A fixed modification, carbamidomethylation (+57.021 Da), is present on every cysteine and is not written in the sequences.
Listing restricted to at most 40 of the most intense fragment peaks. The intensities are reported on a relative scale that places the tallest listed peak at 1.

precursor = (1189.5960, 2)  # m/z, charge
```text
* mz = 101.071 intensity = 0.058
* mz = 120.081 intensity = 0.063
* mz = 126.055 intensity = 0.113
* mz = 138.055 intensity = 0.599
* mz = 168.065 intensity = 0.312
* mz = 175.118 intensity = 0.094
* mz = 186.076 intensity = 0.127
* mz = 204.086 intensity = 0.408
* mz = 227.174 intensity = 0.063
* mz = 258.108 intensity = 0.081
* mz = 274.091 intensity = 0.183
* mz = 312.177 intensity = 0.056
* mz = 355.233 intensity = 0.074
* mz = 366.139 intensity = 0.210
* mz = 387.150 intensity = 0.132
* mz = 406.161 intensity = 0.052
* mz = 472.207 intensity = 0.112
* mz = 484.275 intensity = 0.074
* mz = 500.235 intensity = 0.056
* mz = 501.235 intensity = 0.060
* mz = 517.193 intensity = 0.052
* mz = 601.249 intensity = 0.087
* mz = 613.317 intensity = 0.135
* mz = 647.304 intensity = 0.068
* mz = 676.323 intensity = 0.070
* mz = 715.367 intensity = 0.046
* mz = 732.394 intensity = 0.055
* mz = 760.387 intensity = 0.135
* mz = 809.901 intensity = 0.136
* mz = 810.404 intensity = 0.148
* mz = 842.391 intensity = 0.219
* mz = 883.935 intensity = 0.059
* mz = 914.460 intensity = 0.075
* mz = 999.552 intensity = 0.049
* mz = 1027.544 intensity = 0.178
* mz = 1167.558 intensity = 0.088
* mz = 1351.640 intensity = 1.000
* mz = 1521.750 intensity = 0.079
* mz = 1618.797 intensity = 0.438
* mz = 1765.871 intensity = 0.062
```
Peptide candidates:
#1 LLQEEFPGIPSPLDAAVECHR (prob. 99%)
Formula: C105H164N28O33S
Theoretical neutral mass: 2377.1736 Da
Intensity explained: 63%
Backbone bonds with an ion: 14 of 20
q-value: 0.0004
Protein match: Hemopexin (HPX, F6X1I8)
Identified fragments:
101.071 Q immonium
120.081 F immonium
175.118 y1
227.174 b2
258.108 internal QE
312.177 y2
355.233 b3
387.150 internal QEE
406.161 internal EEF
472.207 y3
484.275 b4
500.235 internal LQEE
601.249 y4
613.317 b5
676.323 y12²⁺
732.394 a6
760.387 b6
809.901 y15²⁺
810.404 y15²⁺ M+1
842.391 y7
914.460 b8
999.552 a9
1027.544 b9
1167.558 y10
1351.640 y12
1521.750 y14
1618.797 y15
1765.871 y16

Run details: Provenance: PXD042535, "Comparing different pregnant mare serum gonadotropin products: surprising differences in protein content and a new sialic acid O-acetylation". Sample: Equus caballus. Digestion enzyme: trypsin. The spectra were recorded on Q Exactive.